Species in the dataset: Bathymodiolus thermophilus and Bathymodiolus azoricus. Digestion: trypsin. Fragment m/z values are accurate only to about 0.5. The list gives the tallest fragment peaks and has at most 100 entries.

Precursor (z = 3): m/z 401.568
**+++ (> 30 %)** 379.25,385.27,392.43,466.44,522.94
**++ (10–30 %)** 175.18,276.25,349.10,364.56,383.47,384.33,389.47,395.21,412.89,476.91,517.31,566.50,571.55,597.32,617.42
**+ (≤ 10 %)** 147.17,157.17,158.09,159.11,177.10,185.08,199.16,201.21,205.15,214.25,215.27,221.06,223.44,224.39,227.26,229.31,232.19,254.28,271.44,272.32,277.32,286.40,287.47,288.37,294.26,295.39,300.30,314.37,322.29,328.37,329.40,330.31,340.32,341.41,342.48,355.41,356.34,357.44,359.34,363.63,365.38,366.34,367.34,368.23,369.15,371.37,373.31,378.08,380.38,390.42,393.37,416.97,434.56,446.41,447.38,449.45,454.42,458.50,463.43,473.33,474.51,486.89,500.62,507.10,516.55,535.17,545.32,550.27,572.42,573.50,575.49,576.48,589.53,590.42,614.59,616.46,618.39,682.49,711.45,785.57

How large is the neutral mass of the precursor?
Take the m/z, subtract 1.00728, multiply what remains by 3, and you get 1201.682 Da.

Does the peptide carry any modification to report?
Nope.

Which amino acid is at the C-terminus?
Arginine (R).

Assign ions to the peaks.
b2 = 159.11, y1 = 175.18, y2 = 232.19, y9+++ = 349.10, b7++ = 356.34, y3 = 379.25, y3 13C = 380.38, b8++ = 412.89, y8++ = 466.44, y9++ = 522.94, y10++ = 566.50, b7 = 711.45

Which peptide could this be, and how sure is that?
  ASIVKDPLFGR [99%]